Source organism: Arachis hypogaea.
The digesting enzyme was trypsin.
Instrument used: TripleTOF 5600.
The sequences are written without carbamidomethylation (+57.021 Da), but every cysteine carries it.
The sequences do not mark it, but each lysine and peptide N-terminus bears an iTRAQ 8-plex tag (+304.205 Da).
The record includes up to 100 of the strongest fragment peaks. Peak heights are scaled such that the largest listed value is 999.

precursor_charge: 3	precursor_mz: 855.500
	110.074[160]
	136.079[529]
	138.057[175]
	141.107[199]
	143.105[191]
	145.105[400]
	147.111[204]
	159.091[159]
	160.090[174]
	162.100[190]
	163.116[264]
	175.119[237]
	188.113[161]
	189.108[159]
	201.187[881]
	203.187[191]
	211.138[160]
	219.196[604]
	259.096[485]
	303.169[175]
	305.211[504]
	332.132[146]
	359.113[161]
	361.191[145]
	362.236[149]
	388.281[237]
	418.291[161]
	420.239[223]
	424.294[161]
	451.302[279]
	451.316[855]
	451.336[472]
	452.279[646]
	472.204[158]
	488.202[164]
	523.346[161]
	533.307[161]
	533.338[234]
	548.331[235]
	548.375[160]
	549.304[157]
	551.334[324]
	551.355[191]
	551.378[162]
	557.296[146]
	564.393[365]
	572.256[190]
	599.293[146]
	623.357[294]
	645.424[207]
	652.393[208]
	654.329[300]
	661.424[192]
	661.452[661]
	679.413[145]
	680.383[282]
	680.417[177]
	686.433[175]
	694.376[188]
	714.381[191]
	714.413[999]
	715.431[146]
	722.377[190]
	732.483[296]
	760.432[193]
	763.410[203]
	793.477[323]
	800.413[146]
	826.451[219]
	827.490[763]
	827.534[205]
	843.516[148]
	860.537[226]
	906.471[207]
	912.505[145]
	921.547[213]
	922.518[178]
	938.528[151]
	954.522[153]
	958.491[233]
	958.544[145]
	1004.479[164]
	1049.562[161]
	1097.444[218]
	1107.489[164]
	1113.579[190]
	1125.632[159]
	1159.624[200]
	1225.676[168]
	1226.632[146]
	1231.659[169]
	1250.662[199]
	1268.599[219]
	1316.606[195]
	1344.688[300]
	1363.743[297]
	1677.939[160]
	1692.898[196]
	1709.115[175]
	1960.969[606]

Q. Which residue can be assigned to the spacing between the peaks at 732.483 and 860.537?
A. Gap 128.054: glutamine (Q), residue mass 128.059.

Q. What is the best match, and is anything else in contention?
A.
1) DIFLQQSNLLDLQAPIK, 99%

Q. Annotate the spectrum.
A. 451.316 is y1, 661.452 is y3, 305.211 is intact tag, 564.393 is y2, 793.477 is b4, 1363.743 is b9, 732.483 is y4, 680.383 is b3, 860.537 is y5, 420.239 is b1, 921.547 is b5, 652.393 is a3, 1250.662 is b8, 843.516 is y5-NH3

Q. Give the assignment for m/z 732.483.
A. The annotation at m/z 732.483 is y4, which stands for the last 4 residues (APIK), charge 1+.